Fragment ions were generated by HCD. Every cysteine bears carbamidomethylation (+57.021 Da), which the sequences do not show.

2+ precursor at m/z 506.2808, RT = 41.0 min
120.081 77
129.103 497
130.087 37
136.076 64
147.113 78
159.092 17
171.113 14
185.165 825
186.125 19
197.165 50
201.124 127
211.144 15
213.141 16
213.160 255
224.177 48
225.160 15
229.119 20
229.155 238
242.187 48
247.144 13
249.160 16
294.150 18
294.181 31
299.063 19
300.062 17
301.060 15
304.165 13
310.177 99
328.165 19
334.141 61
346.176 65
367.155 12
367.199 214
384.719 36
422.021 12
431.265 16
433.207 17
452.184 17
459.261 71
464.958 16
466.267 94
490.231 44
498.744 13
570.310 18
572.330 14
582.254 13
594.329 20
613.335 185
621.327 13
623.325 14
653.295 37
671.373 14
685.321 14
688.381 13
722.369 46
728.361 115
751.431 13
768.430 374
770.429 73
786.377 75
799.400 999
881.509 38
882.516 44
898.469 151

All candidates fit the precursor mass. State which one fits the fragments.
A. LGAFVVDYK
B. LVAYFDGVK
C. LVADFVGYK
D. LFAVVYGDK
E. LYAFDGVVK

Option C, LVADFVGYK. Ion types: b and y; matched: 4 for A, 6 for B, 9 for C, 3 for D and 2 for E.

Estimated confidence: firm, 99%
What each peak is: 147.113: y1, 310.177: y2, 367.199: y3, 466.267: y4, 613.335: y5, 728.361: y6, 799.400: y7, 898.469: y8, 213.160: b2, 129.103: y1-H2O, 130.087: y1-NH3, 185.165: a2, 171.113: VA internal, 247.144: FV internal, 304.165: FVG internal, 334.141: ADF internal, 433.207: VADF internal, 120.081: imm. F, 136.076: imm. Y